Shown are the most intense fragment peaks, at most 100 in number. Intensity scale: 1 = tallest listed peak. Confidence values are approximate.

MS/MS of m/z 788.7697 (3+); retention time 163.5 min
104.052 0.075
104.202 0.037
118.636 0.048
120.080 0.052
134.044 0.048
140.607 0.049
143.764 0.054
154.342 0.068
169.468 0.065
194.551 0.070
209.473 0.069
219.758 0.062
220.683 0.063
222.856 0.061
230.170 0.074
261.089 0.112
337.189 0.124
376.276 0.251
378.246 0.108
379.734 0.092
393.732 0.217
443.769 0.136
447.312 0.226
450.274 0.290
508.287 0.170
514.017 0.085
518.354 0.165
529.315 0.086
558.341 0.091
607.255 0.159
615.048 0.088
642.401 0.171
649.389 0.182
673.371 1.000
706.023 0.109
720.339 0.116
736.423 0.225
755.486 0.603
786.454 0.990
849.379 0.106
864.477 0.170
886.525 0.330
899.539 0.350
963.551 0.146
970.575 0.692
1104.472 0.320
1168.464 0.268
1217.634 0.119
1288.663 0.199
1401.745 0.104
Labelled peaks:
| m/z | ion |
|---|---|
| 376.276 | y1 +K(tmt) |
| 447.312 | y2 +A |
| 518.354 | y3 +A |
| 649.389 | y4 +M |
| 736.423 | y5 +S |
| 864.477 | y6 +Q |
| 963.551 | y7 +V |
| 529.315 | b3 +(tmt)-ALD |
| 642.401 | b4 +L |
| 755.486 | b5 +L |
| 886.525 | b6 +M |
| 1217.634 | b9 +ESN(deam) |
| 1288.663 | b10 +A |
| 1401.745 | b11 +I |
| 104.052 | imm. M |
| 230.170 | intact tag |
Peptide: (tmt)-ALDLLMESN(deam)AIVQSMAAK(tmt) (near certain, 98%)
PTMs: a TMT 6/10/11-plex tag on the N-terminus, deamidation on N9 and a TMT 6/10/11-plex tag on K18
Formula: C97[13C]8H180N22[15N]2O32S2
Calculated mass: 2363.2846 Da
Error: +1.1 ppm
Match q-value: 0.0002
Protein match: Aminotransferase class I/classII large domain-containing protein (GCAT, A0ABI8A3Y7)
Organism: Felis catus
Order not fixed by the main ion series: A1-D3, E7-N9

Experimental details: Sample organism: Felis catus. Recorded for this sample: material: kidney medulla. The proteins were cleaved with trypsin. MS instrument: Orbitrap Fusion Lumos.